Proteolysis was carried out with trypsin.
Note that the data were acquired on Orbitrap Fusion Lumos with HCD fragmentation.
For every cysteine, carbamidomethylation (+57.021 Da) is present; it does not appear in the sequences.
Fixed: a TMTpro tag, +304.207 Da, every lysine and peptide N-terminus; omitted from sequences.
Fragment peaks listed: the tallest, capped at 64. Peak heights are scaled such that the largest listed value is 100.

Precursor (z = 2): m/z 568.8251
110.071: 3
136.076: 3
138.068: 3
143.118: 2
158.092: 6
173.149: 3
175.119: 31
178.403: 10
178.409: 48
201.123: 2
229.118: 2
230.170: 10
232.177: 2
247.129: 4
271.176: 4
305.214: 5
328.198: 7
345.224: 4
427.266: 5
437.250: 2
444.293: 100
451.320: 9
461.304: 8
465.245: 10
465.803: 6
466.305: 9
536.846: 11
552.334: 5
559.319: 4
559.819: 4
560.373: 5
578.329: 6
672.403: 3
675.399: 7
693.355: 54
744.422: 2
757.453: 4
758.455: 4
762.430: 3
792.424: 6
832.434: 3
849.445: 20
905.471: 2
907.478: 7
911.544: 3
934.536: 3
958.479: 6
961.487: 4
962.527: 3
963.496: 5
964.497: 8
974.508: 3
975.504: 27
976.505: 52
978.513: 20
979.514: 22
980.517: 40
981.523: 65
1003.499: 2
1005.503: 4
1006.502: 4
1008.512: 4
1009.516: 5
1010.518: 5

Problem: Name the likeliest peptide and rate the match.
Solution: {"CLDVGLR": "99%"}

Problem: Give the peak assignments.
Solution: 175.12 [y(1)], 345.22 [y(3)], 444.29 [y(4)], 559.32 [y(5)], 672.40 [y(6)], 465.25 [b(1)], 578.33 [b(2)], 693.36 [b(3)], 792.42 [b(4)], 849.45 [b(5)], 962.53 [b(6)], 158.09 [y(1)-NH3], 271.18 [y(2)-NH3], 328.20 [y(3)-NH3], 427.27 [y(4)-NH3], 437.25 [a(1)], 934.54 [a(6)], 559.82 [p-H2O++], 305.21 [whole tag]

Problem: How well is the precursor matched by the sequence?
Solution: With a calculated m/z of 568.8245, the error comes to +1.1 ppm.